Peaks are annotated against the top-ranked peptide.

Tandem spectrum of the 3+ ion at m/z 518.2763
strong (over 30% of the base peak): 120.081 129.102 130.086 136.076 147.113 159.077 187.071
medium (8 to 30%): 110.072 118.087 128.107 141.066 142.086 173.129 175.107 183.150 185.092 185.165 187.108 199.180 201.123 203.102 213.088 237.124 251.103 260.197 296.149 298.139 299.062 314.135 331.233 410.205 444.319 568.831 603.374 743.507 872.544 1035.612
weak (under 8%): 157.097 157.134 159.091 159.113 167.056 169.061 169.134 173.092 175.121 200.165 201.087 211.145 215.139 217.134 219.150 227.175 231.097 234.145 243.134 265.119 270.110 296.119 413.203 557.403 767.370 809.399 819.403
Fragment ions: 147.113 -> y1 +K | 260.197 -> y2 +L | 331.233 -> y3 +A | 444.319 -> y4 +L | 557.403 -> y5 +I | 743.507 -> y6 +K(+58.01) | 872.544 -> y7 +E | 1035.612 -> y8 +Y | 568.831 -> y9(2+) +T | 187.071 -> b2 +DA | 129.102 -> y1-18 | 130.086 -> y1-17 | 169.061 -> b2-18 | 159.077 -> a2 | 136.076 -> immonium Y
Best hit: DAETTYEK(+58.01)ILALK, 0.75 or something unlisted, 0.25
Neutral mass: 1551.807 Da

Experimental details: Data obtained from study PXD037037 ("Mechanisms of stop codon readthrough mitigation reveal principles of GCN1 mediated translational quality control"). The study's record names Caenorhabditis elegans and Homo sapiens. Enzymatic digestion was performed using trypsin. The peptide ions were fragmented by HCD; the mass spectrometer was Q Exactive HF.